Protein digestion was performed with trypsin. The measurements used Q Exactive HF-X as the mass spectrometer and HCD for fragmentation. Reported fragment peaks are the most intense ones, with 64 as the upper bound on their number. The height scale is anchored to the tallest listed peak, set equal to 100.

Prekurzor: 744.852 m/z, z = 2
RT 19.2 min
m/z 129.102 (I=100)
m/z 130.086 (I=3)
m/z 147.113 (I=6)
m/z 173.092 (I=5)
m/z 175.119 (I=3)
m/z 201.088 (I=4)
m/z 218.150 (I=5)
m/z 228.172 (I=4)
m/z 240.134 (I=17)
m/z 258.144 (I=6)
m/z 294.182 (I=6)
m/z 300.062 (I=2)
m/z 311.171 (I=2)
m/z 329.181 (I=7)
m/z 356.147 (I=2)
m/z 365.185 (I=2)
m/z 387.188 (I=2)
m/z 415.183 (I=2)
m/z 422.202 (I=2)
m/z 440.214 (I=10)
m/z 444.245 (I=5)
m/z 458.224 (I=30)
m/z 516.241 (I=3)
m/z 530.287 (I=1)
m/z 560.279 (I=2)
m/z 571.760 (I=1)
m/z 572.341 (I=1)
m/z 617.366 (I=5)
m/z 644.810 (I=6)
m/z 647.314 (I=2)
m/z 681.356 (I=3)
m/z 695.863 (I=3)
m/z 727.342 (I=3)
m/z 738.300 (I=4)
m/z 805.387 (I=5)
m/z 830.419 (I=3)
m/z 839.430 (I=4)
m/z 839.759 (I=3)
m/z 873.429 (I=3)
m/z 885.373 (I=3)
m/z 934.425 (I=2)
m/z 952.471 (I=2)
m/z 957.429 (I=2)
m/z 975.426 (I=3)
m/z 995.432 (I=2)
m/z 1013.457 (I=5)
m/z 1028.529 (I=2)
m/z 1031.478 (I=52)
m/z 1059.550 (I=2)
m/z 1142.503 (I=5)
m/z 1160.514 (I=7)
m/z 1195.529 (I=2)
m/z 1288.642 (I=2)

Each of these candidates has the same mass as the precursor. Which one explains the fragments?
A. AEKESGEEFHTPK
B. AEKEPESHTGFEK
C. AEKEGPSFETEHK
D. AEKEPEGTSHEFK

Candidate D. Matched fragment ions of the b and y series: 9 for A, 11 for B, 10 for C and 14 for D.

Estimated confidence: 0.99
Ion assignments:
129.102  y1-18
1031.478  y9
458.224  b4
240.134  internal EK-18
440.214  b4-18
1160.514  y10
329.181  b3
294.182  y2
147.113  y1
258.144  internal EK
644.810  y11^2+
173.092  a2
805.387  y7
1142.503  y10-18
1013.457  y9-18
201.088  b2
516.241  y9^2+
130.086  y1-17
560.279  y4
647.314  y5
1195.529  b11
387.188  internal EKE
311.171  b3-18
356.147  internal EPE
934.425  y8
571.760  y10-18^2+